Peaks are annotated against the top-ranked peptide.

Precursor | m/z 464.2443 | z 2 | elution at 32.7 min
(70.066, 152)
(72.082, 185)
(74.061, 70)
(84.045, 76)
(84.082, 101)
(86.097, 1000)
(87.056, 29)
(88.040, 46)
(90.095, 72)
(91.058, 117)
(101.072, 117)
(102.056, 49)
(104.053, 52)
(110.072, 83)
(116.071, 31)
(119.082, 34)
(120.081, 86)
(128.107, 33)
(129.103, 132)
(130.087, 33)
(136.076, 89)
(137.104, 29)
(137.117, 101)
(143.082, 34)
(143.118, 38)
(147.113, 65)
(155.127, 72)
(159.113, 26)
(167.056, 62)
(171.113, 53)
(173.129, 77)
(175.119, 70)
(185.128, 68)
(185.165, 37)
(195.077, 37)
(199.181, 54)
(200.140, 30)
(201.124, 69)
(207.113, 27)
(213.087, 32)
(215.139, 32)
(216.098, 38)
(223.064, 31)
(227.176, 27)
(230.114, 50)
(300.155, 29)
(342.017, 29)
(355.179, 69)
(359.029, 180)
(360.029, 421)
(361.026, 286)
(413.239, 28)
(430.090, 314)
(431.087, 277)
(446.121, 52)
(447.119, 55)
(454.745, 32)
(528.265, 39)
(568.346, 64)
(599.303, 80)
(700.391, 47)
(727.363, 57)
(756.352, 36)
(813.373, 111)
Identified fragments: 84.045 (Q-17 immonium) | 86.097 (L/I immonium) | 88.040 (D immonium) | 101.072 (Q immonium) | 173.129 (a2) | 185.128 (y1) | 201.124 (b2) | 300.155 (y2) | 355.179 (y6-18^2) | 413.239 (y3) | 528.265 (y4) | 599.303 (y5) | 727.363 (y6)
ID: LSQADIDR[Label:13C(6)15N(4)], probable, 85% / none of these, unlikely, 15%
Formula: C31[13C]6H64N8[15N]4O15; Precursor mass error: +4.7 ppm; Matched intensity: 29%; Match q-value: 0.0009; Taxon: Drosophila melanogaster; Measured neutral mass: 926.474 Da

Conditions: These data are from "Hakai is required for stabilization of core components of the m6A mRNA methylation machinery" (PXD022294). Sample from Drosophila melanogaster. Sample details: strain: S2R+; material: cells; silac mix: Hakai knockdown (heavy) vs lacZ control knockdown (light), forward. The enzyme used for digestion was trypsin. Instrument and fragmentation method: Q Exactive Plus, HCD.